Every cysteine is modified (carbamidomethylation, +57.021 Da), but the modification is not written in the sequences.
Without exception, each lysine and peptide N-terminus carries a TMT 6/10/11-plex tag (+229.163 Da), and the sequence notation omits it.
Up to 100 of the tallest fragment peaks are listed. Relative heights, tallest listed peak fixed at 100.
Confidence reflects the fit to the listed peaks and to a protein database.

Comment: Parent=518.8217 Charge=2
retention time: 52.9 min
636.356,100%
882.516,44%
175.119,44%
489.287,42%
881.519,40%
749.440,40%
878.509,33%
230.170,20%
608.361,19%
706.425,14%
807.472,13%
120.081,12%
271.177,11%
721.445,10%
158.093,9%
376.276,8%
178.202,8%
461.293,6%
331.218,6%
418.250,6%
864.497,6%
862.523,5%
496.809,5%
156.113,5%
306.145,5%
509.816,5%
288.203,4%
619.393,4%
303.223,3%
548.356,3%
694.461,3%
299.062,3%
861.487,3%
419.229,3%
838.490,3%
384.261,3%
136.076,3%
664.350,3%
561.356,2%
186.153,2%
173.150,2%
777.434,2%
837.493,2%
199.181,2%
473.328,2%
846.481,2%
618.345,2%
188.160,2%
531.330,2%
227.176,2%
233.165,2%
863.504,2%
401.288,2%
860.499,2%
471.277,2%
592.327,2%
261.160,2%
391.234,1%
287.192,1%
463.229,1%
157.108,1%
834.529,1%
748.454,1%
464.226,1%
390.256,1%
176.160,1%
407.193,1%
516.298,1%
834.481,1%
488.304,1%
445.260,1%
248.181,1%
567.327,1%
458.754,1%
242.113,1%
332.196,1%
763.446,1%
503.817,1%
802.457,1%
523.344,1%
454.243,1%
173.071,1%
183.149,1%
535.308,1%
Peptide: TSAFILR
How sure: very strong, 99%
Calculated monoisotopic mass: 1035.6280 Da; Cleavages seen: 6 of 6; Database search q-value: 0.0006; Protein: Beta-glucuronidase (Gusb, P12265); Location: 613-619; Taxon: Mus musculus
Ion assignments: Imm-F 120.081, y1-H2O 157.108, y1-NH3 158.093, y1 175.119, int IL-CO 199.181, int IL 227.176, intact tag 230.170, int FI-CO 233.165, int FI 261.160, y2-NH3 271.177, y2 288.203, a1 303.223, int SAF 306.145, b1 331.218, int AFI 332.196, y3-NH3 384.261, a2 390.256, y3 401.288, b2 418.250, int SAFI 419.229, a3 461.293, b3-H2O 471.277, b3 489.287, parent-H2O²⁺ 509.816, y4-NH3 531.330, y4 548.356, a4 608.361, b4-H2O 618.345, y5 619.393, b4 636.356, y6 706.425, a5 721.445, b5 749.440, a6 834.529, b6 862.523

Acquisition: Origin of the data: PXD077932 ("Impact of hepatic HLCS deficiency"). The specimen is from Mus musculus. Conditions of this sample: run type: fraction series; material: liver; genotype: Hlcs floxed; time: 24 h fasted; tmt mix: eGFP-injected control and iCre-injected Hlcs liver knockout; fraction: 8. The proteins were cleaved with trypsin. Fragmentation by HCD; spectra measured on Orbitrap Fusion Lumos.